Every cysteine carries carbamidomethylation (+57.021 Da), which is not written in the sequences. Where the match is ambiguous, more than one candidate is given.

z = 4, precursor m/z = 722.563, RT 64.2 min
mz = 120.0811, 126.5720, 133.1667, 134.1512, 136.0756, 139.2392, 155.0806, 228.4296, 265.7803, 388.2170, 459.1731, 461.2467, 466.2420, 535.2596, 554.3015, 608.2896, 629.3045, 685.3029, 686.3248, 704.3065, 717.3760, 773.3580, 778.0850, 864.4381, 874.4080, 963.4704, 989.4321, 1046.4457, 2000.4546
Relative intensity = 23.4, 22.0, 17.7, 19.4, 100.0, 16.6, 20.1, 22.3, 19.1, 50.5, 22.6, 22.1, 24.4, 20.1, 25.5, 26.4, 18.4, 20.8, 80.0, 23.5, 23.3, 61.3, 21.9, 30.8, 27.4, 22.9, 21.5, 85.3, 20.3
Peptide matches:
1) QAYEEEYGSNLEDDVVGDTSGYYQR (confidence 90%)
PTMs: none; Calculated monoisotopic mass: 2886.2104 Da; Intensity explained: 48%; Cleavages seen: 7 of 24; Source protein: Annexin A5 (Anxa5, P14668); Order not shown by the fragments: Q1-V16, Y23-R25
Matched peaks: 136.0756 imm. Y | 459.1731 internal EDDV | 466.2420 y3 | 629.3045 y4 | 686.3248 y5 | 773.3580 y6 | 874.4080 y7 | 989.4321 y8 | 1046.4457 y9

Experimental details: The sample was taken from Rattus norvegicus. The study profiles the proteins in two decellularized rat-derived scaffolds to judge their capacity to induce vascular regeneration as vascular grafts. It compares a decellularized polycaprolactone fiber skeleton reinforced biotube with decellularized thoracic artery using label-free proteomics. Recorded for this sample: material: decellularized polycaprolactone fiber reinforced biotube. The protease here was trypsin. The spectra come from Orbitrap Fusion, and fragmentation was by HCD.